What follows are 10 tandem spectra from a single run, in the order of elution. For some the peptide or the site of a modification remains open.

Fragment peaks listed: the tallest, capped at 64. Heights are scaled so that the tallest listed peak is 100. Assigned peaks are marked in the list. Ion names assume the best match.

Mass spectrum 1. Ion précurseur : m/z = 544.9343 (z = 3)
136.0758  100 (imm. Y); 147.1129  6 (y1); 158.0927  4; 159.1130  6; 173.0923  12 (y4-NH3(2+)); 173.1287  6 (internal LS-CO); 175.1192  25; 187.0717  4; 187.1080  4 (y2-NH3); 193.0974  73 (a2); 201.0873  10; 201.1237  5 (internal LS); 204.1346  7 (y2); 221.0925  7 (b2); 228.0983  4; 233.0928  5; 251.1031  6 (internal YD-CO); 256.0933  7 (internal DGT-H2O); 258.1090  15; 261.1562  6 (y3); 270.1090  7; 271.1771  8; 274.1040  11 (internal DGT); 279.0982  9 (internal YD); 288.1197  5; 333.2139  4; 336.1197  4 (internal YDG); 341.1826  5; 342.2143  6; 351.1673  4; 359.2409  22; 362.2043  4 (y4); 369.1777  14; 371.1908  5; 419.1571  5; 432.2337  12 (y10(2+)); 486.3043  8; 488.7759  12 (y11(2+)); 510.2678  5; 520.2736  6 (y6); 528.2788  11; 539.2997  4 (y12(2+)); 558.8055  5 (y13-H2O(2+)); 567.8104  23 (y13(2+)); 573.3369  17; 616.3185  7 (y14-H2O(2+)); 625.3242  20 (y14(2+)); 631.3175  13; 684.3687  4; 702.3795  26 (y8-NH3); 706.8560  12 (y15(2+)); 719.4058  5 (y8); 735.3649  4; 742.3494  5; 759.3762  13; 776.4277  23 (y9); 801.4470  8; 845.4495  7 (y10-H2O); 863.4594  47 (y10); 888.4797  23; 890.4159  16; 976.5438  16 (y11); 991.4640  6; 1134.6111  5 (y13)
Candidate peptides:
- GYYDGTLSGGK(+14.02)GTTGGK | 85%
Chemical formula: C70H109N19O26; Precursor neutral mass: 1631.781 Da

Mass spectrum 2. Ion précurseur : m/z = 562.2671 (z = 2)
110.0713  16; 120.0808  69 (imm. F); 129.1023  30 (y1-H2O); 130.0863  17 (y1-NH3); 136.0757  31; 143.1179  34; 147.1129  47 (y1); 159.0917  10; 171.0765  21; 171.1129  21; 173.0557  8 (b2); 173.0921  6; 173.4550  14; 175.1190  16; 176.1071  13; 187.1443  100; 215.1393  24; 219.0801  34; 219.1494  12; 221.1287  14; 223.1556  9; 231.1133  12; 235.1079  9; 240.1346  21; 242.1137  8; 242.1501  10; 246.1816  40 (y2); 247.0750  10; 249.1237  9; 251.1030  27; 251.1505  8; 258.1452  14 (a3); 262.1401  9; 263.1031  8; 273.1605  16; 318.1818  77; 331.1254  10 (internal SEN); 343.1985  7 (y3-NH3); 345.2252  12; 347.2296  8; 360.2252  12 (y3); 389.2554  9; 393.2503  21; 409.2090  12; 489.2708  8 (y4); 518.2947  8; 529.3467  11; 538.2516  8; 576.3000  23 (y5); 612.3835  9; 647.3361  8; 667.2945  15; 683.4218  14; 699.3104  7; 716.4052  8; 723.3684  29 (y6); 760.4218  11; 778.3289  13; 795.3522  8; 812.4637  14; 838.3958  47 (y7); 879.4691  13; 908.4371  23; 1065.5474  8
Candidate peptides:
- N(+0.98)GIDFSENVK | 98%
Chemical formula: C48H74N12O19; Precursor neutral mass: 1122.520 Da

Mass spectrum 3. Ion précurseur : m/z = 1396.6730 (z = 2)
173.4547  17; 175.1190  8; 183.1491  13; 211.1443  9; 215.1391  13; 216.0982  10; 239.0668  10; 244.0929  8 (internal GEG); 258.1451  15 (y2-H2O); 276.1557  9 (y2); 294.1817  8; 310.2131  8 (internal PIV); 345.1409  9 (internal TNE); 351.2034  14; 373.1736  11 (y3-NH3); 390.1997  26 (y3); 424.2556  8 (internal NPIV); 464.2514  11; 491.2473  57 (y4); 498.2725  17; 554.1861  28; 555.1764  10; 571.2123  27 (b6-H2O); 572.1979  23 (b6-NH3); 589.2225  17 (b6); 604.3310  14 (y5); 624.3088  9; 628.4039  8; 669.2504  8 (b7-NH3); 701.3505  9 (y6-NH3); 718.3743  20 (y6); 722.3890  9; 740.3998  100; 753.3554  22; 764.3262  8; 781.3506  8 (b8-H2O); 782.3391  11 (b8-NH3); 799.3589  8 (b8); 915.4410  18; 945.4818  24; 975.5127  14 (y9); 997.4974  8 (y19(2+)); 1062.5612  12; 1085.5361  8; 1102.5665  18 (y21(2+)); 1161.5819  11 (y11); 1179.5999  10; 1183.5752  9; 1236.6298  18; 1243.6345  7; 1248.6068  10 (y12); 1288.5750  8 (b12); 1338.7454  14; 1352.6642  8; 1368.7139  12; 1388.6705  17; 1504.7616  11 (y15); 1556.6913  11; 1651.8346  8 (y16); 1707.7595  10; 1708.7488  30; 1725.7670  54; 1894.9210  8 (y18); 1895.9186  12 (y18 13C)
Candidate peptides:
- EGSSNNPIVNEFGGK(+14.02)SGEGTVNITNEK | 85%
Chemical formula: C116H186N34O46; Precursor neutral mass: 2791.331 Da

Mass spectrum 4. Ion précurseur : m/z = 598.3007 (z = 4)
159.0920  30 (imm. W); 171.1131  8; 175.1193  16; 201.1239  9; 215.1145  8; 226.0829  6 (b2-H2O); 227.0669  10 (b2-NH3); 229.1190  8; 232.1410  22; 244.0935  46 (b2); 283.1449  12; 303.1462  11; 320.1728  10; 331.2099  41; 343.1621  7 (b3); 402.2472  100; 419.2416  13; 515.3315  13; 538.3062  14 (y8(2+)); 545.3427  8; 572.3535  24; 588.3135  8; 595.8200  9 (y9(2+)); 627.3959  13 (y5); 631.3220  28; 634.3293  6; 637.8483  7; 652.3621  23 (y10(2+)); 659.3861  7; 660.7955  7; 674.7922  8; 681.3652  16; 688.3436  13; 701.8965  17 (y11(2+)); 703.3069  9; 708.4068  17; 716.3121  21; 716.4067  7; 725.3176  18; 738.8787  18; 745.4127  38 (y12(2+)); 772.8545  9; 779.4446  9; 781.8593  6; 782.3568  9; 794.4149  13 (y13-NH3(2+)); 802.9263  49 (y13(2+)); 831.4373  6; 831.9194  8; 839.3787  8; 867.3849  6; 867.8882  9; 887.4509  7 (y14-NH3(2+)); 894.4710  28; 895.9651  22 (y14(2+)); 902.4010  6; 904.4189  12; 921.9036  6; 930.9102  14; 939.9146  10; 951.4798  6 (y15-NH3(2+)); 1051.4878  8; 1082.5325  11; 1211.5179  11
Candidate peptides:
- DQVEQWN(+0.98)SVLDREYPNLRK | 99%
Chemical formula: C104H160N30O35; Precursor neutral mass: 2389.174 Da

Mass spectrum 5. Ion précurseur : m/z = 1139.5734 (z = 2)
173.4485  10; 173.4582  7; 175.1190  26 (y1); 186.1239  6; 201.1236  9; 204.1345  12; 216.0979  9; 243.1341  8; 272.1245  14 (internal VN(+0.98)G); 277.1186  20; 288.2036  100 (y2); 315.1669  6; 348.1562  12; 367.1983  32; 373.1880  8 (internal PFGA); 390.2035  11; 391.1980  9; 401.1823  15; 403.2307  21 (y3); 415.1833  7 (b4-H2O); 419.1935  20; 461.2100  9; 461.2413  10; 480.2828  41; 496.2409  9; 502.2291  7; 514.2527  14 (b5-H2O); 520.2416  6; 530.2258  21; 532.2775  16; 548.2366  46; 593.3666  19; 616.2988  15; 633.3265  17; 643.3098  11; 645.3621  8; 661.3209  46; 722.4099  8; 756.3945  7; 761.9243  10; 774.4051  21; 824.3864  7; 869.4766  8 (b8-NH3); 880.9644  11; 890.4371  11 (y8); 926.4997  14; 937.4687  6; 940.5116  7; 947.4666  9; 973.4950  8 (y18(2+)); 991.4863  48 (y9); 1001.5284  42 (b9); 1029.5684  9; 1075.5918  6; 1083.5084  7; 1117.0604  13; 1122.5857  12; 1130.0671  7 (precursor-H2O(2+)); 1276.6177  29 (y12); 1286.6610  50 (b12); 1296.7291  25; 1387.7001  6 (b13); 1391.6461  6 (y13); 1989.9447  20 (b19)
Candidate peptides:
- TTETVVRVN(+0.98)GLDTPFGADDIR at M+1 | 90%
Chemical formula: C97H157N27O36; Precursor neutral mass: 2277.132 Da (M+1 peak)

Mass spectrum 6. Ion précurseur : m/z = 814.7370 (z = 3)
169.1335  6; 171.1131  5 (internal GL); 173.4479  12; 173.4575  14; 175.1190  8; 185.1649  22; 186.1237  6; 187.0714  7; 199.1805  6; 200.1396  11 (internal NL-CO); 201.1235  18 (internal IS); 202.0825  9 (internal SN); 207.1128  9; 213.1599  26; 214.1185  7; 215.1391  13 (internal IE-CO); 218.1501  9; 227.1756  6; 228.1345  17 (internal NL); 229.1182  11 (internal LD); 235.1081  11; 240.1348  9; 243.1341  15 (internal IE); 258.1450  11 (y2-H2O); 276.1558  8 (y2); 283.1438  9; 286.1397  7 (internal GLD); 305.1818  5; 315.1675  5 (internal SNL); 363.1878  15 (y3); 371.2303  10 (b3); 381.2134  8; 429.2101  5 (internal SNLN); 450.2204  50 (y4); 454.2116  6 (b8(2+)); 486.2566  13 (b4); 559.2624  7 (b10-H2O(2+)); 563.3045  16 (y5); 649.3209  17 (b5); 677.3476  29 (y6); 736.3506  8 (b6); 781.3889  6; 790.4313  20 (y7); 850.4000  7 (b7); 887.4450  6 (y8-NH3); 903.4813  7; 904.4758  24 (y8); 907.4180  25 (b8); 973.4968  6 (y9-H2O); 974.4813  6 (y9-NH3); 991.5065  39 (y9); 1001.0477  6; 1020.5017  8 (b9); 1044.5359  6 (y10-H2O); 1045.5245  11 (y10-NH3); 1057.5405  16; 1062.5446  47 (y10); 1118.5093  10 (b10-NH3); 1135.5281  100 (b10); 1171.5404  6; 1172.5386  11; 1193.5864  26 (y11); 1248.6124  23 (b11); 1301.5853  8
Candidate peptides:
- KIEDYSNGLDIMASNLNISSEK at M+1 | 99%
Chemical formula: C103H169N27O39S; Precursor neutral mass: 2441.189 Da (M+1 peak)

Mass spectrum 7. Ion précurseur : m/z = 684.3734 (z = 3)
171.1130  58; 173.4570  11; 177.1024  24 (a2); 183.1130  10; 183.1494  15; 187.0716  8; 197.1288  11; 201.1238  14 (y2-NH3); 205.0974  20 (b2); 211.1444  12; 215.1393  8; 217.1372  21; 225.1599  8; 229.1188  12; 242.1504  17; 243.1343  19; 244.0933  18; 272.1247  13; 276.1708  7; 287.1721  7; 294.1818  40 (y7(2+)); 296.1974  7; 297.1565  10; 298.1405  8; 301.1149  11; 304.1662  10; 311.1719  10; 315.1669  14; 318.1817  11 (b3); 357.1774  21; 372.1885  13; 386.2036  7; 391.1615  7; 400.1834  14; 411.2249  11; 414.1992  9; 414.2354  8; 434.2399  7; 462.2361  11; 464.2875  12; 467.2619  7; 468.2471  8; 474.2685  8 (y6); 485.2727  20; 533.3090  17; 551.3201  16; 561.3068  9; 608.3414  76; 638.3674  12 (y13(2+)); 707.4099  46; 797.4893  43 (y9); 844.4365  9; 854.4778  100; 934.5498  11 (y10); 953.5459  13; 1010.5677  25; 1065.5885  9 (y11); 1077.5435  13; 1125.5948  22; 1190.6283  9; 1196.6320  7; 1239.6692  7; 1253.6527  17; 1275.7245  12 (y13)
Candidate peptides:
- GFLEVETPLMHPILGGAAAK | 45%
- GFLEVETPIMHPILGGAAAK | 45%
Leucine and isoleucine cannot be told apart here.
Precursor neutral mass: 2050.098 Da

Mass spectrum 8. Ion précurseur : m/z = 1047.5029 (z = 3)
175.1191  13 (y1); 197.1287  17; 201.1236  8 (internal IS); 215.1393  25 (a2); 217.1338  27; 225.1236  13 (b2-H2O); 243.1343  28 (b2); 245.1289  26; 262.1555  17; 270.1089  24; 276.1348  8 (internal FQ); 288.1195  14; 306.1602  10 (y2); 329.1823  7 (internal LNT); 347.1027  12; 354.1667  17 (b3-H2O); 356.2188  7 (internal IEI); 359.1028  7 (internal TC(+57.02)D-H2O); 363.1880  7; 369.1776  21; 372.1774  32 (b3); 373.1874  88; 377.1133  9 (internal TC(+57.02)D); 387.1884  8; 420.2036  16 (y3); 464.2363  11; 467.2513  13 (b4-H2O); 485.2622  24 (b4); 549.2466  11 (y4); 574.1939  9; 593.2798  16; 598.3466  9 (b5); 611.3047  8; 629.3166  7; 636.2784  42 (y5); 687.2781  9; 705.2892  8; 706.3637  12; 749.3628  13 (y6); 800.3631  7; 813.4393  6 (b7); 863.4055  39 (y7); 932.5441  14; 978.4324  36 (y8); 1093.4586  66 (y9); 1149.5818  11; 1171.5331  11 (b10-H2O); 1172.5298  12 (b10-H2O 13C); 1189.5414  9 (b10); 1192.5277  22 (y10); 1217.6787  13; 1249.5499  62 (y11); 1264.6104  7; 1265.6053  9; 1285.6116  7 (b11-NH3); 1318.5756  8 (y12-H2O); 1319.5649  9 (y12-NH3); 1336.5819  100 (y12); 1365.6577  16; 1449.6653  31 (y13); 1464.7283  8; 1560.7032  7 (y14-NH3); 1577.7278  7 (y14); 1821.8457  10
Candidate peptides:
- EIEILNTC(+57.02)DTLP(+15.99)FQISGVDDNLSENMR at M+1 | 90%
Chemical formula: C131H211N35O50S2; Precursor neutral mass: 3139.487 Da (M+1 peak)

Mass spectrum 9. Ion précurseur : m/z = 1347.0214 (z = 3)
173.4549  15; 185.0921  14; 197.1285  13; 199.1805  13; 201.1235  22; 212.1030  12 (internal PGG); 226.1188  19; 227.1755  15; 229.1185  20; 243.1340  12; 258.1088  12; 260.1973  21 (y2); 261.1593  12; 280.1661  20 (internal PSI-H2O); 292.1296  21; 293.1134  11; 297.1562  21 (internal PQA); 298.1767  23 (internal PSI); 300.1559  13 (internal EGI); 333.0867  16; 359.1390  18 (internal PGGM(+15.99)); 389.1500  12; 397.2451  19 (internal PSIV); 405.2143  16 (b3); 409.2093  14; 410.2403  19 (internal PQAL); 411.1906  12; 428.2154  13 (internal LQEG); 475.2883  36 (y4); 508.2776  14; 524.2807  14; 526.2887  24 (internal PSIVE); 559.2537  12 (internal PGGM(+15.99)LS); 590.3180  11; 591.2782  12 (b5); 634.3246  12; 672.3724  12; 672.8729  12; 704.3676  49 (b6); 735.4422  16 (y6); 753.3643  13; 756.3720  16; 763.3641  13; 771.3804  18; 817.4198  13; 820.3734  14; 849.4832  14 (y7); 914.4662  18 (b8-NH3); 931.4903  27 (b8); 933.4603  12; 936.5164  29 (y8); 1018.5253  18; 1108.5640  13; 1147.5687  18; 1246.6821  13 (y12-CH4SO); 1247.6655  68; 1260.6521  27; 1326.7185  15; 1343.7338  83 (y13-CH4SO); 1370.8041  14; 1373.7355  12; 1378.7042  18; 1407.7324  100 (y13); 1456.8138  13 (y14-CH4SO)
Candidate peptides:
- YLQEGILNPQALMTEPSIVEYQLPGGM(+15.99)LSNFLSQLK at M+1 | 40%
- YLQEGILNPQALMTEPSIVEYQ(+0.98)LPGGM(+15.99)LSNFLSQLK | 25%
- YLQEGILNPQ(+0.98)ALMTEPSIVEYQLPGGM(+15.99)LSNFLSQLK | 20%
Either deamidation, or the instrument picked a heavier isotope.
Precursor neutral mass: 4038.042 Da (M+1 peak)

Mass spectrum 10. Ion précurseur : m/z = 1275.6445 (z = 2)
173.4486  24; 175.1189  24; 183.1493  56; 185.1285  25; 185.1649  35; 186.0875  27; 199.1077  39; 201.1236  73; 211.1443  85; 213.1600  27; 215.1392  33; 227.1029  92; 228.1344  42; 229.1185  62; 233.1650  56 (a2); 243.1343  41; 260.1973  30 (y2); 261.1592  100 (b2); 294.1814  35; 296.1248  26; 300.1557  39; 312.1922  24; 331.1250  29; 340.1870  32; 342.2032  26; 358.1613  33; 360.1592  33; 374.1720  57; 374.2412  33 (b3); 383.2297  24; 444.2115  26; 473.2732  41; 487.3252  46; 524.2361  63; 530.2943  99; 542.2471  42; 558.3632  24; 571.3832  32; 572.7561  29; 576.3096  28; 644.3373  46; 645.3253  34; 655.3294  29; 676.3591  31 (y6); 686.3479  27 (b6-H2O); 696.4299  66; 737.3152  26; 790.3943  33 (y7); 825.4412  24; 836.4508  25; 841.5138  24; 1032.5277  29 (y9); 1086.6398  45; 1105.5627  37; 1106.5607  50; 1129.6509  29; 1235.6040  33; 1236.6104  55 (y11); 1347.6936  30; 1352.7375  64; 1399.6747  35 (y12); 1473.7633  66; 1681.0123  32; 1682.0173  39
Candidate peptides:
- IFINSEIGYLYGFLENSEEALK at M+1 | 90%
Chemical formula: C119H177N25O37; Precursor neutral mass: 2549.274 Da (M+1 peak)

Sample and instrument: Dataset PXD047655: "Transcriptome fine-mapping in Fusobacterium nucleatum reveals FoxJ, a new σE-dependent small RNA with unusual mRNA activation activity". The material is from Fusobacterium nucleatum subsp. nucleatum ATCC 23726. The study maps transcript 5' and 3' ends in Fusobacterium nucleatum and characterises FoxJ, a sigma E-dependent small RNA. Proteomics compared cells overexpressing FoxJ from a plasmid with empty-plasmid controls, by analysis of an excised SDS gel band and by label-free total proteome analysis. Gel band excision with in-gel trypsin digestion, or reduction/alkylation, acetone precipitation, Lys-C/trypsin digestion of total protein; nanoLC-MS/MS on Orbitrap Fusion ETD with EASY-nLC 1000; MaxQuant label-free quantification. Experimental condition: strain: ATCC 23726; material: cells; genome: NZ_CP028109.1. Proteolysis: trypsin. Which instrument and fragmentation? Orbitrap Fusion and HCD.